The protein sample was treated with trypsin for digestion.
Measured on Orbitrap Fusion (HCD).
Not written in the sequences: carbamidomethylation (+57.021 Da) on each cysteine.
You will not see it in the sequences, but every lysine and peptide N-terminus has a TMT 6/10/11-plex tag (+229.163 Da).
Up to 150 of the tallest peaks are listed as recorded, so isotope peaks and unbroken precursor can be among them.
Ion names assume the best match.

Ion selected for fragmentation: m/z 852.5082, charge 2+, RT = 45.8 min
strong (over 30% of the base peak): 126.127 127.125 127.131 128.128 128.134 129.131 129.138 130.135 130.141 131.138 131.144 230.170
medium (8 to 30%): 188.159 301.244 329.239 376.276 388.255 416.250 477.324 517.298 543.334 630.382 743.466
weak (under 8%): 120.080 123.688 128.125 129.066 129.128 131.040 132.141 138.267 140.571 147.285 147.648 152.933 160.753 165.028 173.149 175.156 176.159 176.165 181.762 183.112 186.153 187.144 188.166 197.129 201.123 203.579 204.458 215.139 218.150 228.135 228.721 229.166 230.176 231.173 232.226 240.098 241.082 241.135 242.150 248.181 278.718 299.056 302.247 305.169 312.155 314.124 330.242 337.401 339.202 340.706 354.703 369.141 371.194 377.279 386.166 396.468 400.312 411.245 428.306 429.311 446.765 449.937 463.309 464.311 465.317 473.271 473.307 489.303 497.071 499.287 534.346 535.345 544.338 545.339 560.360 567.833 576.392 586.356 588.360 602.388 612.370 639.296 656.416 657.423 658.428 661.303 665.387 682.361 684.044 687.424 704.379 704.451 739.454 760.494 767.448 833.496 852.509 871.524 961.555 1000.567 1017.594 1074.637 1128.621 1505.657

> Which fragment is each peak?
126.13 = tag reporter; 127.13 = tag reporter; 127.13 = tag reporter; 128.13 = tag reporter; 128.13 = tag reporter; 128.13 = tag reporter; 129.13 = tag reporter; 129.13 = tag reporter; 129.14 = tag reporter; 130.14 = tag reporter; 130.14 = tag reporter; 131.14 = tag reporter; 131.14 = tag reporter; 132.14 = tag reporter 13C; 230.17 = cleaved tag; 231.17 = cleaved tag 13C; 371.19 = int LQE; 376.28 = y1; 377.28 = y1 13C; 386.17 = int QEQ; 388.26 = a1; 416.25 = b1; 477.32 = y2; 489.30 = a2; 499.29 = b2-H2O; 517.30 = b2; 576.39 = y3; 602.39 = a3; 612.37 = b3-H2O; 630.38 = b3; 687.42 = y4-NH3; 704.45 = y4; 743.47 = b4; 833.50 = y5; 852.51 = prec^2; 871.52 = b5; 961.56 = y6; 1000.57 = b6; 1074.64 = y7; 1128.62 = b7

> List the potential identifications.
WTLLQEQVTK
Chance of being right: 99%
Other possibilities: -

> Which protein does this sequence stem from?
Sortilin-related VPS10 domain containing receptor 2 (Sorcs2, D3ZW09), residues 282 to 291.

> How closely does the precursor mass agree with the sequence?
-0.3 ppm, based on a calculated m/z of 852.5085.